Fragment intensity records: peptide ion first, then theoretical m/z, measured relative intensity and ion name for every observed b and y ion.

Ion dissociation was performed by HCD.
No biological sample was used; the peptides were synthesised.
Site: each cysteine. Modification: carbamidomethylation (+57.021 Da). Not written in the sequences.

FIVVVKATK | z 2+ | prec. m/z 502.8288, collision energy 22
147.113	3	y1+
248.160	1	y2+
261.160	57	b2+
319.198	3	y3+
360.228	16	b3+
372.753	32	y7++
429.295	9	y8++
447.293	5	y4+
459.297	6	b4+
546.361	15	y5+
558.365	2	b5+
645.429	34	y6+
744.498	100	y7+
757.497	1	b7+
857.582	2	y8+
858.545	3	b8+

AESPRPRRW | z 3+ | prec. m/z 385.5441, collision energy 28
201.087	34	b2+
288.119	1	b3+
307.680	7	y4++
361.198	4	y2+
397.717	3	b7++
434.257	20	y6++
475.768	5	b8++
477.773	100	y7++
541.273	3	b5+
542.294	58	y8++
614.352	1	y4+

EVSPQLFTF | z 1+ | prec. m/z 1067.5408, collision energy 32
166.086	10	y1+
229.118	28	b2+
267.134	70	y2+
316.150	44	b3+
413.203	9	b4+
414.202	13	y3+
527.286	22	y4+
541.262	72	b5+
654.346	73	b6+
655.345	9	y5+
752.398	100	y6+
801.414	28	b7+
839.430	11	y7+
902.462	4	b8+

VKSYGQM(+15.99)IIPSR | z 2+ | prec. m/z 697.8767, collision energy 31
175.119	11	y1+
228.171	36	b2+
262.151	3	y2+
315.203	15	b3+
359.204	100	y3+
472.288	21	y4+
478.266	5	b4+
535.287	2	b5+
540.779	2	y9++
584.295	2	y10++
585.372	12	y5+
648.342	37	y11++
663.346	2	b6+
732.407	11	y6+
810.381	4	b7+
860.466	7	y7+
917.487	28	y8+
923.466	5	b8+
1036.550	13	b9+
1080.551	21	y9+
1167.583	69	y10+

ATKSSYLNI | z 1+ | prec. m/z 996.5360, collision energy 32
173.092	6	b2+
246.145	26	y2+
301.187	30	b3+
359.229	10	y3+
388.219	59	b4+
475.251	49	b5+
638.314	92	b6+
751.398	100	b7+
824.451	39	y7+
865.441	61	b8+
925.499	8	y8+

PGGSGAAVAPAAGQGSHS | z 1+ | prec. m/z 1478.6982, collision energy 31
330.141	3	y3+
387.162	5	y4+
427.194	5	b6+
498.231	5	b7+
515.221	4	y5+
572.242	11	y6+
597.299	11	b8+
643.279	11	y7+
668.336	17	b9+
811.369	100	y9+
836.426	8	b11+
882.406	47	y10+
907.463	10	b12+
964.485	4	b13+
981.475	10	y11+
1052.512	9	y12+
1092.543	5	b14+
1180.571	4	y14+
1324.624	6	y16+
1373.656	13	b17+

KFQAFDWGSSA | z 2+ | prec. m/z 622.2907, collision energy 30
177.087	100	y2+
264.119	13	y3+
276.171	7	b2+
321.140	6	y4+
369.184	2	b6++
404.229	19	b3+
462.224	6	b7++
475.266	16	b4+
490.735	7	b8++
507.220	9	y5+
534.251	4	b9++
577.767	1	b10++
622.247	2	y6+
622.335	39	b5+
737.362	43	b6+
769.315	2	y7+
840.352	1	y8+
923.441	24	b7+
980.462	32	b8+
1067.495	32	b9+
1154.526	2	b10+

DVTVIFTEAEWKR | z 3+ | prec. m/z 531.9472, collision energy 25
175.119	2	y1+
215.103	17	b2+
316.150	6	b3+
415.219	2	b4+
460.235	4	y7++
489.293	2	y3+
533.769	20	y8++
590.311	46	y9++
618.336	2	y4+
639.846	22	y10++
689.373	4	y5+
690.370	100	y11++
818.416	3	y6+
919.463	7	y7+
1066.532	7	y8+
1179.616	4	y9+

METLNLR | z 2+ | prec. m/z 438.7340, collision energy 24
175.119	4	y1+
261.090	32	b2+
288.203	3	y2+
308.692	2	y5++
362.138	5	b3+
402.246	12	y3+
515.330	15	y4+
616.378	100	y5+
745.420	40	y6+

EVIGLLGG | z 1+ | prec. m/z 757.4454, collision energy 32
229.118	40	b2+
246.145	26	y3+
342.202	19	b3+
359.229	4	y4+
399.224	100	b4+
416.250	5	y5+
512.308	56	b5+
529.334	6	y6+
625.392	7	b6+

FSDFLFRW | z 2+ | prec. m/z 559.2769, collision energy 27
205.097	5	y1+
235.108	34	b2+
350.135	28	b3+
361.198	12	y2+
384.713	1	y5++
457.232	2	b7++
497.203	7	b4+
508.267	47	y3+
610.287	5	b5+
621.351	48	y4+
768.419	44	y5+
883.446	100	y6+
913.457	10	b7+
970.478	64	y7+